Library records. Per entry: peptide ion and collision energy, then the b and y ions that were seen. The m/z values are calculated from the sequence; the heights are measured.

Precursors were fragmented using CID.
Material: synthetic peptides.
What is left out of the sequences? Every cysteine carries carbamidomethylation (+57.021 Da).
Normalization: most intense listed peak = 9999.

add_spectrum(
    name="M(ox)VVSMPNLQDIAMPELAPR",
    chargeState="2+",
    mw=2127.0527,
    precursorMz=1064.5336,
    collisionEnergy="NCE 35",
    ions={343.209: (300, "y3"), 346.180: (700, "b3"), 433.212: (200, "b4"), 456.293: (800, "y4"), 564.252: (400, "b5"), 585.336: (200, "y5"), 620.821: (200, "y11++"), 682.388: (9999, "y6"), 775.348: (100, "b7"), 782.911: (400, "y14++"), 813.429: (3000, "y7"), 848.431: (500, "y15++"), 884.466: (3100, "y8"), 888.432: (400, "b8"), 891.948: (300, "y16++"), 941.482: (700, "y17++"), 991.016: (200, "y18++"), 997.550: (700, "y9"), 1016.490: (500, "b9"), 1112.577: (1200, "y10"), 1131.517: (300, "b10"), 1240.635: (900, "y11"), 1244.601: (800, "b11"), 1315.638: (1000, "b12"), 1353.719: (300, "y12"), 1446.679: (2500, "b13"), 1467.762: (200, "y13"), 1564.815: (6498, "y14"), 1672.774: (100, "b15"), 1695.856: (500, "y15"), 1782.888: (800, "y16"), 1785.858: (400, "b16"), 1856.896: (600, "b17"), 1881.956: (100, "y17")}
)

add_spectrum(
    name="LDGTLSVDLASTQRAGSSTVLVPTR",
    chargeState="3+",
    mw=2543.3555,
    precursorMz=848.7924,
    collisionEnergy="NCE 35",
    ions={342.724: (300, "y6++"), 373.219: (1300, "y3"), 387.187: (500, "b4"), 472.288: (1500, "y4"), 500.271: (400, "b5"), 508.790: (200, "y10++"), 544.309: (200, "y11++"), 585.372: (2500, "y5"), 587.304: (200, "b6"), 622.359: (900, "y12++"), 684.440: (1400, "y6"), 686.372: (2500, "b7"), 729.383: (800, "b14++"), 736.913: (1700, "y14++"), 764.902: (1000, "b15++"), 780.429: (4299, "y15++"), 785.488: (1700, "y7"), 793.413: (600, "b16++"), 801.399: (1100, "b8"), 815.947: (2400, "y16++"), 836.929: (3701, "b17++"), 872.520: (2900, "y8"), 914.483: (1100, "b9"), 930.003: (7499, "y18++"), 930.969: (2400, "b19++"), 959.552: (700, "y9"), 979.537: (3798, "y19++"), 980.503: (1899, "b20++"), 985.520: (700, "b10"), 1016.573: (1000, "y10"), 1023.053: (9999, "y20++"), 1037.045: (1200, "b21++"), 1072.552: (400, "b11"), 1079.595: (4699, "y21++"), 1086.579: (1700, "b22++"), 1087.611: (1100, "y11"), 1130.119: (700, "y22++"), 1135.105: (200, "b23++"), 1158.630: (1800, "y23++"), 1173.600: (200, "b12"), 1185.629: (100, "b24++"), 1216.143: (500, "y24++"), 1301.658: (100, "b13")}
)

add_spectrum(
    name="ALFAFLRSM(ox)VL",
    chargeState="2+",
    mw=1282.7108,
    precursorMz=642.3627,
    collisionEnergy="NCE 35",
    ions={231.170: (1030, "y2"), 332.197: (882, "b3"), 378.206: (294, "y3"), 403.234: (1030, "b4"), 441.249: (147, "y7++"), 465.238: (1617, "y4"), 476.768: (147, "y8++"), 527.281: (4118, "b9++"), 550.302: (5585, "b5"), 576.815: (9999, "b10++"), 606.844: (735, "y10++"), 621.339: (6030, "y5"), 663.386: (1617, "b6"), 734.423: (2500, "y6"), 819.488: (2942, "b7"), 881.491: (2793, "y7"), 906.520: (735, "b8"), 952.528: (1177, "y8"), 1053.555: (4853, "b9"), 1099.597: (588, "y9"), 1152.623: (588, "b10")}
)

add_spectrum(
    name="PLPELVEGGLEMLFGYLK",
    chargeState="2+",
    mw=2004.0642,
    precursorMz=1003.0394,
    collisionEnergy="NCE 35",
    ions={423.260: (300, "y3"), 437.239: (300, "b4"), 480.282: (800, "y4"), 550.324: (600, "b5"), 627.350: (1200, "y5"), 649.392: (900, "b6"), 740.434: (800, "y6"), 778.435: (1200, "b7"), 784.923: (300, "y14++"), 835.456: (500, "b8"), 871.475: (1600, "y7"), 892.477: (400, "b9"), 897.971: (9999, "y16++"), 954.513: (300, "y17++"), 1113.601: (500, "y9"), 1134.604: (500, "b11"), 1170.623: (1400, "y10"), 1227.644: (3701, "y11"), 1265.645: (600, "b12"), 1356.687: (3601, "y12"), 1378.729: (700, "b13"), 1455.755: (1999, "y13"), 1525.797: (600, "b14"), 1568.839: (700, "y14"), 1582.819: (200, "b15"), 1745.882: (300, "b16"), 1794.935: (500, "y16"), 1858.966: (300, "b17")}
)

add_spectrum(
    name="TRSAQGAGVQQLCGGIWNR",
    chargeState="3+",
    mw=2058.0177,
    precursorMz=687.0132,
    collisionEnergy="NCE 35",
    ions={258.156: (300, "b2"), 272.646: (400, "b5++"), 289.162: (1600, "y2"), 336.675: (200, "b7++"), 345.188: (100, "b3"), 365.186: (200, "b8++"), 414.720: (800, "b9++"), 416.225: (300, "b4"), 431.703: (1700, "y7++"), 475.241: (6098, "y3"), 478.749: (1000, "b10++"), 488.245: (1899, "y8++"), 542.778: (2099, "b11++"), 544.284: (1500, "b5"), 552.274: (900, "y9++"), 588.325: (1600, "y4"), 599.320: (9901, "b12++"), 601.305: (400, "b6"), 616.304: (1899, "y10++"), 645.347: (2400, "y5"), 665.838: (1800, "y11++"), 672.342: (2400, "b7"), 679.336: (2800, "b13++"), 694.349: (100, "y12++"), 702.368: (6298, "y6"), 707.846: (1500, "b14++"), 729.364: (1200, "b8"), 736.357: (1600, "b15++"), 758.378: (1400, "y14++"), 792.899: (7299, "b16++"), 822.407: (300, "y15++"), 828.432: (2400, "b9"), 857.926: (200, "y16++"), 862.399: (9999, "y7"), 885.939: (3701, "b17++"), 901.442: (700, "y17++"), 942.960: (1700, "b18++"), 956.491: (1300, "b10"), 975.483: (2900, "y8"), 1084.549: (800, "b11"), 1103.542: (1800, "y9"), 1197.633: (800, "b12"), 1231.600: (1100, "y10"), 1387.690: (100, "y12")}
)

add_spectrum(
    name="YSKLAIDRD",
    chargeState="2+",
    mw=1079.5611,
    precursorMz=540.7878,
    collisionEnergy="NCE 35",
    ions={251.103: (300, "b2"), 290.146: (1500, "y2"), 379.198: (1200, "b3"), 405.173: (1400, "y3"), 415.740: (5898, "y7++"), 459.256: (1500, "y8++"), 474.269: (5400, "b8++"), 492.282: (3401, "b4"), 518.257: (2700, "y4"), 563.319: (900, "b5"), 589.294: (9999, "y5"), 676.403: (700, "b6"), 702.378: (9501, "y6"), 791.430: (900, "b7"), 830.473: (1200, "y7"), 917.505: (300, "y8")}
)